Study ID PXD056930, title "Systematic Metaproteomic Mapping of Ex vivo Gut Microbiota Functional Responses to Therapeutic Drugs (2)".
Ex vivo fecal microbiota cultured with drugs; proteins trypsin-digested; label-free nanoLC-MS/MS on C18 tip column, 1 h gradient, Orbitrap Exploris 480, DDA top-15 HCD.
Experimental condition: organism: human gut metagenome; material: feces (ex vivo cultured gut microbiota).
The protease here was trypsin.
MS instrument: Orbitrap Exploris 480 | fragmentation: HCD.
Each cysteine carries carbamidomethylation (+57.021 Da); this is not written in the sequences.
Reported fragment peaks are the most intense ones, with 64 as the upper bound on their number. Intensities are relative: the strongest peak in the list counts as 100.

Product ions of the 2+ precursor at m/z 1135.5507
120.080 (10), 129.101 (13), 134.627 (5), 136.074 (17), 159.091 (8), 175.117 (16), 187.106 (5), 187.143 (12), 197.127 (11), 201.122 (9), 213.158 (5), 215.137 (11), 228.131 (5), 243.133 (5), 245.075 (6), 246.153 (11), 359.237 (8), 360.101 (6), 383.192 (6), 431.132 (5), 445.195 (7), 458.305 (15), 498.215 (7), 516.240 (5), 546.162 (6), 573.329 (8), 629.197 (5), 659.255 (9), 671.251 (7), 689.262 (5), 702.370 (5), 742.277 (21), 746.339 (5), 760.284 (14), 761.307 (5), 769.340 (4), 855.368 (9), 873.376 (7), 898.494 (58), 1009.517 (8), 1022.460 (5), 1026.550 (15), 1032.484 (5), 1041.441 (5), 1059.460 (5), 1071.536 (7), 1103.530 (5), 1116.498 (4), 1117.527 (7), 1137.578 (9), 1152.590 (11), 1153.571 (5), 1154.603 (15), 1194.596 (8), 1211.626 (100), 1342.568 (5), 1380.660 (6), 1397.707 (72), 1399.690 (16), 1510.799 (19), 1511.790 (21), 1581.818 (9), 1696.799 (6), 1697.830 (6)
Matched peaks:
y1: 175.117
y2: 246.153
y3: 359.237
y4: 458.305
y5: 573.329
y6: 702.370
y8: 898.494
y9: 1026.550
y10: 1154.603
y11: 1211.626
y12: 1397.707
y13: 1510.799
y14: 1581.818
b2: 215.137
b4: 445.195
b6: 689.262
b7: 760.284
b8: 873.376
b9: 1059.460
b10: 1116.498
y9-17: 1009.517
y10-17: 1137.578
y11-17: 1194.596
y12-17: 1380.660
b2-18: 197.127
b6-18: 671.251
b7-18: 742.277
b8-18: 855.368
b9-18: 1041.441
a2: 187.143
internal VI: 213.158
internal DE: 245.075
internal DDE: 360.101
imm W: 159.091
y13 isotope: 1511.790
Candidate peptides:
- TLDDEDALWGQQPVEDVIAR	firm, 99%
Modifications: none | Formula: C98H152N26O36 | Monoisotopic mass: 2269.0863 Da | Precursor error: +0.3 ppm | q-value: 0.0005 | Precursor neutral mass: 2269.087 Da | Specificity: one end was not made by the enzyme